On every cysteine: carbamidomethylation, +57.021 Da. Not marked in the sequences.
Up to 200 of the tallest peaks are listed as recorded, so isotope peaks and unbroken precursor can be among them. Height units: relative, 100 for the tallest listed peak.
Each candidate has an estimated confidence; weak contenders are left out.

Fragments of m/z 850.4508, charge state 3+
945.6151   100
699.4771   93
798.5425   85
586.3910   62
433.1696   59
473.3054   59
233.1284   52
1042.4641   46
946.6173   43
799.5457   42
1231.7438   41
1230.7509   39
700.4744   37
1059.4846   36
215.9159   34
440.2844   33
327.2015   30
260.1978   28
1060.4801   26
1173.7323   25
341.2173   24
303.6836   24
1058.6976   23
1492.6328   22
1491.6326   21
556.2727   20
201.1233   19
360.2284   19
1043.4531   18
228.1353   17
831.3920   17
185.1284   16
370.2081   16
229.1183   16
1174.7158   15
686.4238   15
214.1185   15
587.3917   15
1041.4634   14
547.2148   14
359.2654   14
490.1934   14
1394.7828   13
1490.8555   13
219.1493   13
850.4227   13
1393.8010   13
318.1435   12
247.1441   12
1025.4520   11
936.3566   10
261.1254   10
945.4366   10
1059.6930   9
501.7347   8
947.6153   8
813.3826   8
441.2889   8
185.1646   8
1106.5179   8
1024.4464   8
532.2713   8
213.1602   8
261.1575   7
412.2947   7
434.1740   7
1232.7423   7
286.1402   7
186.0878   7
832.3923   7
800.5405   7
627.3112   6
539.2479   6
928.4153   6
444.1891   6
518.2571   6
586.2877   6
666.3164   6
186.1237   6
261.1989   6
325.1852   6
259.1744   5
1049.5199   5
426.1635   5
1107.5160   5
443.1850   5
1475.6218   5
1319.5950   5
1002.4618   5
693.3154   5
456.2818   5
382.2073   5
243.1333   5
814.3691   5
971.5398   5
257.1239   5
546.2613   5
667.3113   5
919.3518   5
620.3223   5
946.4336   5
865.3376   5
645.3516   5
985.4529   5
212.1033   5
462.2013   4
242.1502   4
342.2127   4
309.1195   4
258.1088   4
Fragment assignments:
- y2, 260.1978
- y3, 359.2654
- y4, 473.3054
- y5, 586.3910
- y6, 699.4771
- y7, 798.5425
- y8, 945.6151
- y9, 1058.6976
- y10, 1173.7323
- y11, 1230.7509
- y12, 1393.8010
- y13, 1490.8555
- b2, 185.1284
- b3, 242.1502
- b4, 370.2081
- b6, 556.2727
- b7, 627.3112
- b9, 831.3920
- b10, 945.4366
- b11, 1002.4618
- b12, 1059.4846
- b14, 1319.5950
- b16, 1491.6326
- y4-NH3, 456.2818
- b6-NH3, 539.2479
- b8-H2O, 666.3164
- b8-NH3, 667.3113
- b9-H2O, 813.3826
- b9-NH3, 814.3691
- b10-NH3, 928.4153
- b11-NH3, 985.4529
- b12-H2O, 1041.4634
- b12-NH3, 1042.4641
- a4, 342.2127
- int. VI-CO, 185.1646
- int. GQ, 186.0878
- int. NV-CO, 186.1237
- int. DL-CO, 201.1233
- int. GGP, 212.1033
- int. VI, 213.1602
- int. NV, 214.1185
- int. FV-CO, 219.1493
- int. IN, 228.1353
- int. DL, 229.1183
- int. PY-CO, 233.1284
- int. FV, 247.1441
- int. AGQ, 257.1239
- int. GEA, 258.1088
- int. PY, 261.1254
- int. LF, 261.1575
- int. GDL, 286.1402
- int. GPY, 318.1435
- int. INV, 327.2015
- int. IIN, 341.2173
- int. LFV, 360.2284
- int. PYGD, 433.1696
- int. VIIN, 440.2844
- y2 13C, 261.1989
- int. PYGD 13C, 434.1740
- int. VIIN 13C, 441.2889
- y5 13C, 587.3917
- y6 13C, 700.4744
- y7 13C, 799.5457
- b9 13C, 832.3923
- b10 13C, 946.4336
- y8 13C, 946.6173
- y8 13C2, 947.6153
- y9 13C, 1059.6930
- b12 13C, 1060.4801
- y11 13C, 1231.7438
- y11 13C2, 1232.7423
- b16 13C, 1492.6328
Candidates:
1. LAGQGEAGFNGGPYGDLFVIINVLK - confident, 99%
Calculated mass: 2548.3326 Da
Explained intensity: 82%
Bond coverage: 20 of 24
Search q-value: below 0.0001
Measured neutral mass: 2548.331 Da
Stretches of unproven order: L1-A2, G5-E6, G8-F9, L24-K25

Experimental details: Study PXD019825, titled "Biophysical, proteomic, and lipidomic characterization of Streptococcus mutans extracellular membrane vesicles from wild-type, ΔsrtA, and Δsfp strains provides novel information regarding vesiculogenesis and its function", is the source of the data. Sample organism: Streptococcus mutans serotype C. Conditions of this sample: material: cytoplasmic membrane; medium: Terleckyj defined medium; genotype: wild type. Peptides were generated by digestion with trypsin. Data acquired on Q Exactive HF.